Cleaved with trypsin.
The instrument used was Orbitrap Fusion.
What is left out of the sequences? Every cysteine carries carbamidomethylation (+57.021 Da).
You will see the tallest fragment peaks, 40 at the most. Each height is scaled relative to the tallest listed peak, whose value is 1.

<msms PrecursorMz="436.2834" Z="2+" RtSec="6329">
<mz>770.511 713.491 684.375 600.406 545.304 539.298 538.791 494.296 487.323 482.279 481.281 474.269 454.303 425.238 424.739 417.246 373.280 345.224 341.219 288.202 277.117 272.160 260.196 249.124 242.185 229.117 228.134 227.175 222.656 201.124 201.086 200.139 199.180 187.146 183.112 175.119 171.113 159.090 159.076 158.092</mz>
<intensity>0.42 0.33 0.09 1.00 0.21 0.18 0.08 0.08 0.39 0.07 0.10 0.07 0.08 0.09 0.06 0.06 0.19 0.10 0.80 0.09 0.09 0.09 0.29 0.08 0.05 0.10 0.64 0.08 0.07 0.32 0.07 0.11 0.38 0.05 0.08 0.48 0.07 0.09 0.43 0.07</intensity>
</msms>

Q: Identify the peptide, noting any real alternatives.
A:
#1 TGILNLLK (0.99)

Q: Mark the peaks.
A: 260.20 y(2) | 373.28 y(3) | 487.32 y(4) | 600.41 y(5) | 713.49 y(6) | 770.51 y(7) | 159.08 b(2) | 272.16 b(3) | 242.19 y(2)-H2O | 171.11 internal-GI | 200.14 internal-LN-CO | 228.13 internal-LN | 454.30 internal-ILNL
Another precursor seems to contribute: LLNPDVLAEAVR, 3+, precursor 437.25. Ions: 175.12 y(1) | 227.18 b(2) | 341.22 b(3) | 345.22 y(3) | 474.27 y(4) | 545.30 y(5)